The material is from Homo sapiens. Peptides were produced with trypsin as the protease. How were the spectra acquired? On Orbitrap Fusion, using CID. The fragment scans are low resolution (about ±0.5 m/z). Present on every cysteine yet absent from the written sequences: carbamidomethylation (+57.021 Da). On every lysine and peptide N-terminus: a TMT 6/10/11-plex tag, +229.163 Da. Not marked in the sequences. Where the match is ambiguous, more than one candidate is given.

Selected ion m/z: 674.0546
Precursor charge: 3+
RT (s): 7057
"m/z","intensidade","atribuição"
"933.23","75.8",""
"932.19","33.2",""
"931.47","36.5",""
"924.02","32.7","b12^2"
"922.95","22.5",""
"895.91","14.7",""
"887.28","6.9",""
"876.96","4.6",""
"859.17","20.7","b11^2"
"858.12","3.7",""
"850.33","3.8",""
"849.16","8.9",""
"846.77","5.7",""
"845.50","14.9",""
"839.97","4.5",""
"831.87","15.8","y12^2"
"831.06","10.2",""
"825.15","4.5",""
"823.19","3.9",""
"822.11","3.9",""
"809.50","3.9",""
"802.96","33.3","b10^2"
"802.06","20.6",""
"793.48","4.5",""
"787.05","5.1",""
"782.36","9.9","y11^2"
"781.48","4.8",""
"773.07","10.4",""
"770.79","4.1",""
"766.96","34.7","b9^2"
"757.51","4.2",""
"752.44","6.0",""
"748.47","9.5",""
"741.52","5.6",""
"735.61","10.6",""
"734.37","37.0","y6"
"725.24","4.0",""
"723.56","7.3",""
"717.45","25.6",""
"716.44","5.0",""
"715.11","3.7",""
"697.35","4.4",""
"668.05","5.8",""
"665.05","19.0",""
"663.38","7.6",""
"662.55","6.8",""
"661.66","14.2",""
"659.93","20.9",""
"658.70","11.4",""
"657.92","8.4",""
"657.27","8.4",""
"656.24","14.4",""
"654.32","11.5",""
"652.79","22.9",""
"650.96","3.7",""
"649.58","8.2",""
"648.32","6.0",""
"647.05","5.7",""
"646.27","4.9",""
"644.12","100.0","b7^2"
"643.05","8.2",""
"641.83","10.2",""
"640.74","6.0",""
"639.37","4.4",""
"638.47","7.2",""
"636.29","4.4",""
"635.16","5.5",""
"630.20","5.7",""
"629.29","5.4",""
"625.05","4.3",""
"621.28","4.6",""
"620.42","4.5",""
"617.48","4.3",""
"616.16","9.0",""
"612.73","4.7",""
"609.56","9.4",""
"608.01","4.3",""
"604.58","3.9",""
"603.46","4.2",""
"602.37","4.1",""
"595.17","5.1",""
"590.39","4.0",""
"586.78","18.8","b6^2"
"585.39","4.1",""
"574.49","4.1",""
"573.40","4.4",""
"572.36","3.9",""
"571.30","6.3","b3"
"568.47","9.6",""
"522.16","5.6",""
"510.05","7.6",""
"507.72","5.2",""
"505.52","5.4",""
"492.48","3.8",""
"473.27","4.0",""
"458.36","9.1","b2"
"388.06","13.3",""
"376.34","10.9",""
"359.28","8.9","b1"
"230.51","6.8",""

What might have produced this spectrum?
#1 EVINKEDFVALER: 0.99